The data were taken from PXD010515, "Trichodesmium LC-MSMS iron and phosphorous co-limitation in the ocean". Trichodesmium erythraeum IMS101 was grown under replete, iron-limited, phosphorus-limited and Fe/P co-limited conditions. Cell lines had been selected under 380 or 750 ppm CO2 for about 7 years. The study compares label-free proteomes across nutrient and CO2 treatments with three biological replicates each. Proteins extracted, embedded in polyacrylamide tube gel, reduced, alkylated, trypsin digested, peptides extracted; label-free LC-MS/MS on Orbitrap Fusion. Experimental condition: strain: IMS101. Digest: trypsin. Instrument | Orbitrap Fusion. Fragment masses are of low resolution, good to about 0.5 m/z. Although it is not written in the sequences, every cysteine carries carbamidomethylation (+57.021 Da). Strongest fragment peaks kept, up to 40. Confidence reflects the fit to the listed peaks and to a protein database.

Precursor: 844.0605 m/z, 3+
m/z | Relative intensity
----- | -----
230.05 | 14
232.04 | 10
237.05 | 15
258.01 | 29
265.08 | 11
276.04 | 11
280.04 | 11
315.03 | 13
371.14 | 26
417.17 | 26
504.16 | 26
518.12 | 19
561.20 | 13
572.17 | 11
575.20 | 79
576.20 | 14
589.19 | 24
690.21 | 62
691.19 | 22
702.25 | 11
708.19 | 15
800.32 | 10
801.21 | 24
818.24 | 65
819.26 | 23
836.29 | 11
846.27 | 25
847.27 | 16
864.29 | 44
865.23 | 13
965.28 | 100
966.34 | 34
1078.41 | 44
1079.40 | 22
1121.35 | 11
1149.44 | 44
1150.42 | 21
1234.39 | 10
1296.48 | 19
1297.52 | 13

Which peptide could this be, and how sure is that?
1. TYEQGEGVPCLFAIFQDASGQGR, 99%

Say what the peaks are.
y2 at 232.04; a2 at 237.05; b2 at 265.08; y4 at 417.17; y5 at 504.16; b5-H2O or b10++ at 561.20; y6 at 575.20; y6 iso1 at 576.20; y7 at 690.21; b6 at 708.19; y8-H2O at 800.32; y8-NH3 at 801.21; y8 at 818.24; y8 iso1 at 819.26; a8 at 836.29; b8-H2O at 846.27; b8 at 864.29; b8 iso1 at 865.23; y9 at 965.28; y9 iso1 at 966.34; y10 at 1078.41; y10 iso1 at 1079.40; b10 at 1121.35; y11 at 1149.44; y11 iso1 at 1150.42; b11 at 1234.39; y12 at 1296.48; y12 iso1 at 1297.52

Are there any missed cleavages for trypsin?
No.

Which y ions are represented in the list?
y2, y4, y5, y6, y7, y8, y9, y10, y11 and y12.

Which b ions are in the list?
b2, b6, b8, b10 and b11.

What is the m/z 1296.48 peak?
At m/z 1296.48: y12, corresponding to the last 12 residues (FAIFQDASGQGR), charge 1+.